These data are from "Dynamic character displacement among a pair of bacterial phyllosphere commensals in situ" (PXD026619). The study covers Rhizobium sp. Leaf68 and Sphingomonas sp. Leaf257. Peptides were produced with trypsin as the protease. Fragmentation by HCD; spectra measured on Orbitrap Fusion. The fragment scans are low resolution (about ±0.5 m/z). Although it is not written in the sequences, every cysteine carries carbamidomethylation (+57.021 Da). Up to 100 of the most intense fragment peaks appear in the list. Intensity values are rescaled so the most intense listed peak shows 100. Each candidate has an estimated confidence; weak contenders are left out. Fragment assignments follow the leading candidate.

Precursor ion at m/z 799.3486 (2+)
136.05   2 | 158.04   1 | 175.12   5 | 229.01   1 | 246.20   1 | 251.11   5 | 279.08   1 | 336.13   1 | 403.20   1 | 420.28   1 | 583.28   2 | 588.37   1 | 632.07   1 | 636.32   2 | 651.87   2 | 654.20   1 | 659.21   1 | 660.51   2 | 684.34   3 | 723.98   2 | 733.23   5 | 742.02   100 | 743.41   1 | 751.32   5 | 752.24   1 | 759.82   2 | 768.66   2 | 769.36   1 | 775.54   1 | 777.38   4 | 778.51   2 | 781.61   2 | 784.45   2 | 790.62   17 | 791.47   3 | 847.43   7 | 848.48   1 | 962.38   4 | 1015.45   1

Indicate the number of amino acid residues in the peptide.
It contains 14 residues.

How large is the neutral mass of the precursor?
Mass (neutral) 1596.683 Da, computed as (m/z − 1.00728) × 2.

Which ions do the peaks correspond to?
{"y13++": 742.02, "parent-H2O++": 790.62, "y7": 847.43, "b7-H2O": 733.23, "a2": 251.11, "y1": 175.12, "b7": 751.32, "y8": 962.38, "y6": 684.34, "y5": 583.28, "b6": 636.32, "y4": 420.28, "y7 M+1": 848.48, "b9": 1015.45, "b7 M+1": 752.24, "y2": 246.20}

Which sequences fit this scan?
DYGSGRDYTYSSAR 99%

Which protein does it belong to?
DUF2171 domain-containing protein (N4G62_07690, A0ABU5LPN5, Sphingomonas sanguinis), residues 22 to 35 (other genes whose proteins hold it: 4).